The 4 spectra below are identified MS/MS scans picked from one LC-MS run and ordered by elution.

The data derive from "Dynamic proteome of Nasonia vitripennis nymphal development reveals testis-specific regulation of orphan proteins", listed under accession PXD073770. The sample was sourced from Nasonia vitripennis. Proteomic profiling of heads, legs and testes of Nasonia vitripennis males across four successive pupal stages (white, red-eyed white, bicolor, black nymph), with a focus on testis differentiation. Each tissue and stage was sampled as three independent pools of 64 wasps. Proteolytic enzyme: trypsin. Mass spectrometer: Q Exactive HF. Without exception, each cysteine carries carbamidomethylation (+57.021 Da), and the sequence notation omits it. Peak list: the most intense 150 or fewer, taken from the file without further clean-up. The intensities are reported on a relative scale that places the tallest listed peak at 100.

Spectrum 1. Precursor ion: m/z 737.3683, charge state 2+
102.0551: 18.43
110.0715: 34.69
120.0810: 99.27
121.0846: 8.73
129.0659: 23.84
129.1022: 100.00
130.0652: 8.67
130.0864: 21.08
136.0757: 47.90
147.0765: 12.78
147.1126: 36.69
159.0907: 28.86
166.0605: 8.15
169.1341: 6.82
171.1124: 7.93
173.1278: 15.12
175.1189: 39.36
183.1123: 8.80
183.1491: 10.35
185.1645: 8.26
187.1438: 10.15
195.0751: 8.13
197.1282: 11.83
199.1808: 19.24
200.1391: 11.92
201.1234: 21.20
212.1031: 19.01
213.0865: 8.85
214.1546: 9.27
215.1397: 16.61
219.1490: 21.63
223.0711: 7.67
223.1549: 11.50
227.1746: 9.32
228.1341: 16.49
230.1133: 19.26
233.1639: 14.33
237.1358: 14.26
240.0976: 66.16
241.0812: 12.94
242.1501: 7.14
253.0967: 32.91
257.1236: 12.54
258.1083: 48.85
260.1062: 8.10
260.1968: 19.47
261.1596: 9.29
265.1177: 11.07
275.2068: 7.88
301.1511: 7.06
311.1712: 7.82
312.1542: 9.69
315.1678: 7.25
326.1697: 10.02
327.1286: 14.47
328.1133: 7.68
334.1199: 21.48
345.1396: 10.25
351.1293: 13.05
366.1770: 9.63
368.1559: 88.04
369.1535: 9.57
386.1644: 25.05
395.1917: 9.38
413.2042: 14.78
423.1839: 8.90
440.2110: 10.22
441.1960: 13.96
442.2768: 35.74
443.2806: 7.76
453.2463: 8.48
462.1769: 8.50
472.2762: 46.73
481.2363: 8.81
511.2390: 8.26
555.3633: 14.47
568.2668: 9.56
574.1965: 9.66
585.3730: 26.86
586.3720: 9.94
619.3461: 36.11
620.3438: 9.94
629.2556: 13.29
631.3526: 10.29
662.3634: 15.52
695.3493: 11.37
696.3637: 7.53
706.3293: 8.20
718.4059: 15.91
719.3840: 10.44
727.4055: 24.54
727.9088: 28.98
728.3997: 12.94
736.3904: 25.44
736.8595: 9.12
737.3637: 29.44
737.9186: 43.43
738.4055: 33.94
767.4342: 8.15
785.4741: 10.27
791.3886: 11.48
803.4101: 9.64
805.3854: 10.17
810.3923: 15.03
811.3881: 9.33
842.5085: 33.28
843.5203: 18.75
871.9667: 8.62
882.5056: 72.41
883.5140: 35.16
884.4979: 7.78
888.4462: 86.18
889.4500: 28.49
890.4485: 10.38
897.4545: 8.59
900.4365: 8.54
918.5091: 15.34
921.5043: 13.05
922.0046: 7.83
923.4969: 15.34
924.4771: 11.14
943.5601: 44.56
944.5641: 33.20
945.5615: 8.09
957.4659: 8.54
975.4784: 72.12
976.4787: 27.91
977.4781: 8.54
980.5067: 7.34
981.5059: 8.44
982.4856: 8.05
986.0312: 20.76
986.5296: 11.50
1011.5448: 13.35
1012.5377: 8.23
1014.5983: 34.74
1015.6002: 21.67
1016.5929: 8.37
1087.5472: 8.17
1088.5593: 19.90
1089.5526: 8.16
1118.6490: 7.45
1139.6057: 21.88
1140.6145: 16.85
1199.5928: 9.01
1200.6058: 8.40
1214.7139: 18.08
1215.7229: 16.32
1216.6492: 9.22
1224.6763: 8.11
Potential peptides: {"EQQISPGDFPDLK": "very strong"}
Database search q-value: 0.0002 | Protein match: Achaete scute target 1 (A0A7M7QZ20) | Residues: 343-355
Assignments: 147.1126 y1 +K, 260.1968 y2 +L, 472.2762 y4 +PD, 619.3461 y5 +F, 791.3886 y7 +GD, 888.4462 y8 +P, 975.4784 y9 +S, 1088.5593 y10 +I, 258.1083 b2 +EQ, 386.1644 b3 +Q, 129.1022 y1-H2O, 130.0864 y1-NH3, 957.4659 y9-H2O, 1199.5928 y11-NH3, 240.0976 b2-H2O, 241.0812 b2-NH3, 368.1559 b3-H2O, 481.2363 b4-H2O, 568.2668 b5-H2O, 102.0551 a1, 230.1133 a2, 737.3637 precursor(2+), 326.1697 internal PDL, 629.2556 internal PGDFPD, 120.0810 imm. F, 121.0846 imm. F 13C, 620.3438 y5 13C, 889.4500 y8 13C, 890.4485 y8 13C2, 976.4787 y9 13C, 977.4781 y9 13C2, 1200.6058 y11-NH3 13C

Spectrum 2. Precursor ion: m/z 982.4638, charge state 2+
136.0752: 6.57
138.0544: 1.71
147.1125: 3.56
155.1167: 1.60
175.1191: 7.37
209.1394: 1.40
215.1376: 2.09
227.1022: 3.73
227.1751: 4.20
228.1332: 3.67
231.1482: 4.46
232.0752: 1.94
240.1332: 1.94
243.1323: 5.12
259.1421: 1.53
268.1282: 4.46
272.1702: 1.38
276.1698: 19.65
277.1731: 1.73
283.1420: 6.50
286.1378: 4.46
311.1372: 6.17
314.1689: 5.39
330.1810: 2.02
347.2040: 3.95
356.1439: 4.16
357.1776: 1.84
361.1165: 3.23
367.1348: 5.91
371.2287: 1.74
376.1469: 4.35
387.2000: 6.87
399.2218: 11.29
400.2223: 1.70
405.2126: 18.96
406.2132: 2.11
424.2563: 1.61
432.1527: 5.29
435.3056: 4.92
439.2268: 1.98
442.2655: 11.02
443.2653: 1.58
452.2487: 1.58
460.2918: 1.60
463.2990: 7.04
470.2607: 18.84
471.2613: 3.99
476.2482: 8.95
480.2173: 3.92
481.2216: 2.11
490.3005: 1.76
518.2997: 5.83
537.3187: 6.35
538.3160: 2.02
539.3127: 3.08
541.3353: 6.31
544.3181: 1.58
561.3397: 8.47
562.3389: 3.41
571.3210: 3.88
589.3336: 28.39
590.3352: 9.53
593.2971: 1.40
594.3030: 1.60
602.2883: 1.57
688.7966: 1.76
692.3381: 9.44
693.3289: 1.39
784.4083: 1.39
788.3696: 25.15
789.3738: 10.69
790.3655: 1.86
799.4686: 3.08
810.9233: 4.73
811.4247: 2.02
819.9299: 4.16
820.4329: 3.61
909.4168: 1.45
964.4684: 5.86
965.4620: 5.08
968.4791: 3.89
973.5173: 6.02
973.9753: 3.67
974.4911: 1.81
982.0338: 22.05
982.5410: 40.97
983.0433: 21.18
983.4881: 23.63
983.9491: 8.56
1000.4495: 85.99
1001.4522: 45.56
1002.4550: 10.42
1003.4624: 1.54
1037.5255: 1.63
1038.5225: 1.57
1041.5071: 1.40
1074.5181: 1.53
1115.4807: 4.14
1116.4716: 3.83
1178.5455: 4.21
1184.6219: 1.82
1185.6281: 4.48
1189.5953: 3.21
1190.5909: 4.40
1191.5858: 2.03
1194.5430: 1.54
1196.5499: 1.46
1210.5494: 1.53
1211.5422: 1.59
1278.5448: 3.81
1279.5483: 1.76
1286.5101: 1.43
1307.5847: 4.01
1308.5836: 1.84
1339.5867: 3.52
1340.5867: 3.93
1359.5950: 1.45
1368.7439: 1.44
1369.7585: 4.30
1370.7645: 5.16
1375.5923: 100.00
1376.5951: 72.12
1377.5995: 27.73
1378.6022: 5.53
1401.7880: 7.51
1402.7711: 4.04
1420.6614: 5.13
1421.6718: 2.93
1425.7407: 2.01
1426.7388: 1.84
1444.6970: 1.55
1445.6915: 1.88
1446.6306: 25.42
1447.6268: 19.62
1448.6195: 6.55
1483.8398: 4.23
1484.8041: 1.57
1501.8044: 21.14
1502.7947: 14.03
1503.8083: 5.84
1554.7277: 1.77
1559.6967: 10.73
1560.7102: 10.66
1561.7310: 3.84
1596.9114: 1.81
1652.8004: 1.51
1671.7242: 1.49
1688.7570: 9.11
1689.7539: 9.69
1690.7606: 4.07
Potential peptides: {"FKELAPYDPDWYYTR": "very strong"}
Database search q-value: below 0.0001 | Protein match: 40S ribosomal protein S19a (100113728, A0A7M7G3M2) | Residues: 42-56
Assignments: 175.1191 y1 +R, 439.2268 y3 +YT, 602.2883 y4 +Y, 788.3696 y5 +W, 1000.4495 y7 +PD, 1115.4807 y8 +D, 1278.5448 y9 +Y, 1375.5923 y10 +P, 1446.6306 y11 +A, 1559.6967 y12 +L, 276.1698 b2 +FK, 405.2126 b3 +E, 518.2997 b4 +L, 589.3336 b5 +A, 964.4684 b8 +PYD, 1688.7570 b13, 259.1421 b2-NH3, 387.2000 b3-H2O, 571.3210 b5-H2O, 1671.7242 b13-NH3, 490.3005 a4, 561.3397 a5, 215.1376 internal EL-CO, 243.1323 internal EL, 314.1689 internal ELA, 371.2287 internal KEL, 376.1469 internal PYD, 442.2655 internal KELA, 136.0752 imm. Y, 277.1731 b2 13C, 406.2132 b3 13C, 443.2653 internal KELA 13C, 562.3389 a5 13C, 590.3352 b5 13C, 789.3738 y5 13C, 1001.4522 y7 13C, 1002.4550 y7 13C2, 1003.4624 y7 13C3, 1279.5483 y9 13C, 1376.5951 y10 13C, 1377.5995 y10 13C2, 1378.6022 y10 13C3, 1447.6268 y11 13C, 1448.6195 y11 13C2, 1560.7102 y12 13C, 1689.7539 b13 13C, 1690.7606 b13 13C2

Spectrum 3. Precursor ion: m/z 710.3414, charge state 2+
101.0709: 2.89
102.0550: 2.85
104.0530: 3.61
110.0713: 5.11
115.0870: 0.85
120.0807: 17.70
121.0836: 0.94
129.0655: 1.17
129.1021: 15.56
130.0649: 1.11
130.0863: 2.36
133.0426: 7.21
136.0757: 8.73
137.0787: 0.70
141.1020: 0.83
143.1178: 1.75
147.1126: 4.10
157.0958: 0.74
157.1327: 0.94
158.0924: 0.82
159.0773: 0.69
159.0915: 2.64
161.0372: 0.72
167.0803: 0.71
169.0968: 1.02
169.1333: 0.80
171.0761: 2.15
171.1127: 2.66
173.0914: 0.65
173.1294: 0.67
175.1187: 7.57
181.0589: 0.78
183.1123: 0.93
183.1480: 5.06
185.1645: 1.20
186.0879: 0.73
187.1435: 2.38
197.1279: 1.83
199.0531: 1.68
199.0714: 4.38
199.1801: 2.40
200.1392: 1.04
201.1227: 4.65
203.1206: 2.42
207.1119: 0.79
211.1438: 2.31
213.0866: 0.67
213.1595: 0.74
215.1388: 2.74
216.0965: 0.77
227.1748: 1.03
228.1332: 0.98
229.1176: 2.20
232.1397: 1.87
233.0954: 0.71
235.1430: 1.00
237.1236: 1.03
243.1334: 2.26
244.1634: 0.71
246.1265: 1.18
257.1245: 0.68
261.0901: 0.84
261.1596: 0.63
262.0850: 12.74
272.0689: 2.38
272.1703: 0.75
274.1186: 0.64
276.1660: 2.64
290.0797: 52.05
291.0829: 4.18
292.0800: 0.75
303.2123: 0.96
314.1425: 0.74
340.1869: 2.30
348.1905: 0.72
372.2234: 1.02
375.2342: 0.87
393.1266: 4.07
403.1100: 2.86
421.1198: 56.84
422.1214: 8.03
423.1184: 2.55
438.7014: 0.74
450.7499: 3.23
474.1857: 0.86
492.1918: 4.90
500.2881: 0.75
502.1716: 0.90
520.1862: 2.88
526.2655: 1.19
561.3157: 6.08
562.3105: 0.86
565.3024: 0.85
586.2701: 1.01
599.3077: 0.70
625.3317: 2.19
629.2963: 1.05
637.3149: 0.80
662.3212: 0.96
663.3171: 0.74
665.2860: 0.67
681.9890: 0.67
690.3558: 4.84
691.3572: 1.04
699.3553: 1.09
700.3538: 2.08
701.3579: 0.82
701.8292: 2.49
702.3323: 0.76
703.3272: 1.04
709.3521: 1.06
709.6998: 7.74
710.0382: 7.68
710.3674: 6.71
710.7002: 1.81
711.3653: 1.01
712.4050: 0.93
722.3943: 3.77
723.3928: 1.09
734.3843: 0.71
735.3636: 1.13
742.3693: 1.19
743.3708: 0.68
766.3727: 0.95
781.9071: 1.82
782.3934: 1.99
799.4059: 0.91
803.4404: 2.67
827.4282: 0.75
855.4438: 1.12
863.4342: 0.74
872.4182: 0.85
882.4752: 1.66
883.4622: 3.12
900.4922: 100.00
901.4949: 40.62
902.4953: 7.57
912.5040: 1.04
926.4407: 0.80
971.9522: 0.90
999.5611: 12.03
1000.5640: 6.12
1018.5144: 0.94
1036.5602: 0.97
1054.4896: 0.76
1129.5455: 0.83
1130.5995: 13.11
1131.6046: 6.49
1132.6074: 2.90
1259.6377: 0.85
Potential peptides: {"CEMVPIEWVTR": "very strong"}
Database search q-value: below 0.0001 | Protein match: PurE domain-containing protein (100122105, A0A7M7G957) | Residues: 88-98
Assignments: 175.1187 y1 +R, 276.1660 y2 +T, 375.2342 y3 +V, 561.3157 y4 +W, 690.3558 y5 +E, 803.4404 y6 +I, 900.4922 y7 +P, 450.7499 y7(2+), 999.5611 y8 +V, 500.2881 y8(2+), 1130.5995 y9 +M, 1259.6377 y10 +E, 290.0797 b2 +CE, 421.1198 b3 +M, 520.1862 b4 +V, 158.0924 y1-NH3, 882.4752 y7-H2O, 883.4622 y7-NH3, 272.0689 b2-H2O, 403.1100 b3-H2O, 133.0426 a1, 262.0850 a2, 393.1266 a3, 492.1918 a4, 701.8292 precursor-NH3(2+), 169.1333 internal VP-CO, 173.1294 internal VT-CO, 183.1123 internal VT-H2O, 183.1480 internal PI-CO, 197.1279 internal VP, 201.1227 internal VT, 211.1438 internal PI, 215.1388 internal IE-CO, 233.0954 internal EM-CO, 243.1334 internal IE, 261.0901 internal EM, 340.1869 internal PIE, 526.2655 internal PIEW, 625.3317 internal PIEWV, 102.0550 imm. E, 104.0530 imm. M, 159.0915 imm. W, 291.0829 b2 13C, 422.1214 b3 13C, 691.3572 y5 13C, 702.3323 precursor-NH3(2+) 13C, 901.4949 y7 13C, 902.4953 y7 13C2, 1000.5640 y8 13C, 1131.6046 y9 13C, 1132.6074 y9 13C2

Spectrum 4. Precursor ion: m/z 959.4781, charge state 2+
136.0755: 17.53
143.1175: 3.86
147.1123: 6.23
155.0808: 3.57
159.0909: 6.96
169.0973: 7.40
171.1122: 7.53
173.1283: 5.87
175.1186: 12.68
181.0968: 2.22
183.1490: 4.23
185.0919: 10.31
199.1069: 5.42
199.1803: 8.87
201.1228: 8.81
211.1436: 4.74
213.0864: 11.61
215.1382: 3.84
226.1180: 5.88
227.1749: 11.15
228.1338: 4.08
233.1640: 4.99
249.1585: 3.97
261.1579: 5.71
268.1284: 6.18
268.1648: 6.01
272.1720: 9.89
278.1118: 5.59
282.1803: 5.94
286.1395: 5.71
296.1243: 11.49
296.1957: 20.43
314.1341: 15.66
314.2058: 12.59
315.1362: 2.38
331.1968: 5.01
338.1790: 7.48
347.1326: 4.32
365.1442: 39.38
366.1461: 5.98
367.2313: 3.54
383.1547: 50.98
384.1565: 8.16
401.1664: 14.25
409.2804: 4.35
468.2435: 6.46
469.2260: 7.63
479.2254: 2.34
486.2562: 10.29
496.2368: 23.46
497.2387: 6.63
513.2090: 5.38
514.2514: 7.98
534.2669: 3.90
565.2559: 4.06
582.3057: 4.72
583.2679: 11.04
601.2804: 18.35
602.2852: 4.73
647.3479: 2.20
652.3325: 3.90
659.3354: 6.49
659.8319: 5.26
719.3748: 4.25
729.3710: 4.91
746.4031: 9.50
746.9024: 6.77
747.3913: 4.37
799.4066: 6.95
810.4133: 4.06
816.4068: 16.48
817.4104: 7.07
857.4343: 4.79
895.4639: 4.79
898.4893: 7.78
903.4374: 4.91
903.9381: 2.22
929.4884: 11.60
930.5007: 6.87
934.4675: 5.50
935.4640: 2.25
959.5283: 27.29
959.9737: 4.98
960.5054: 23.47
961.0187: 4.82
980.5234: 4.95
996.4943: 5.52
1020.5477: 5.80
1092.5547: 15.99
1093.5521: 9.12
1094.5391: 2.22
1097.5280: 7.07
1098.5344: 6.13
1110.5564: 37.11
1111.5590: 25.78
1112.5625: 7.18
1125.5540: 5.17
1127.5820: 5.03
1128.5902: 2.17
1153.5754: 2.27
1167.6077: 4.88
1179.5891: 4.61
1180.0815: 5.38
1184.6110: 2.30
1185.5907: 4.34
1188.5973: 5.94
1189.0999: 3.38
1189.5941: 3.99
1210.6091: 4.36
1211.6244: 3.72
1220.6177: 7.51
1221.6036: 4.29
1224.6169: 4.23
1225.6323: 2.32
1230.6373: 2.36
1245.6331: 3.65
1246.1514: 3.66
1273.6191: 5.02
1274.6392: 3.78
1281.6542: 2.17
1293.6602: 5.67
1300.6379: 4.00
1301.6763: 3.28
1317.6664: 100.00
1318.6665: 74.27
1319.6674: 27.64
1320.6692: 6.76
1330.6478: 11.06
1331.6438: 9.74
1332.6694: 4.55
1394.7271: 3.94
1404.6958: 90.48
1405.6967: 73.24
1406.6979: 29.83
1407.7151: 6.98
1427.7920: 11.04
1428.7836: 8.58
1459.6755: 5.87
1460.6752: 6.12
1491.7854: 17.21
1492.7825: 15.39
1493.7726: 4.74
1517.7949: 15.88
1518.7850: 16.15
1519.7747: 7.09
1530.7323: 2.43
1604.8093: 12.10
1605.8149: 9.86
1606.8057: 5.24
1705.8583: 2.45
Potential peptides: {"DPTSISPQYLSFLMYR": "very strong"}
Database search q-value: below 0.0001 | Protein match: Farnesoic acid O-methyl transferase domain-containing protein (100123099, A0A7M7G815) | Residues: 301-316
Assignments: 175.1186 y1 +R, 338.1790 y2 +Y, 469.2260 y3 +M, 582.3057 y4 +L, 729.3710 y5 +F, 816.4068 y6 +S, 929.4884 y7 +L, 1092.5547 y8 +Y, 1220.6177 y9 +Q, 1317.6664 y10 +P, 659.3354 y10(2+), 1404.6958 y11 +S, 1604.8093 y13 +SI, 1705.8583 y14 +T, 213.0864 b2 +DP, 314.1341 b3 +T, 401.1664 b4 +S, 514.2514 b5 +I, 601.2804 b6 +S, 1300.6379 y10-NH3, 296.1243 b3-H2O, 383.1547 b4-H2O, 496.2368 b5-H2O, 583.2679 b6-H2O, 185.0919 a2, 286.1395 a3, 486.2562 a5, 171.1122 internal PT-CO, 173.1283 internal SI-CO, 181.0968 internal PT-H2O, 199.1069 internal PT, 201.1228 internal SI, 226.1180 internal PQ, 233.1640 internal FL-CO, 261.1579 internal FL, 136.0755 imm. Y, 315.1362 b3 13C, 384.1565 b4-H2O 13C, 497.2387 b5-H2O 13C, 602.2852 b6 13C, 659.8319 y10(2+) 13C, 817.4104 y6 13C, 1093.5521 y8 13C, 1318.6665 y10 13C, 1319.6674 y10 13C2, 1320.6692 y10 13C3, 1405.6967 y11 13C, 1406.6979 y11 13C2, 1605.8149 y13 13C, 1606.8057 y13 13C2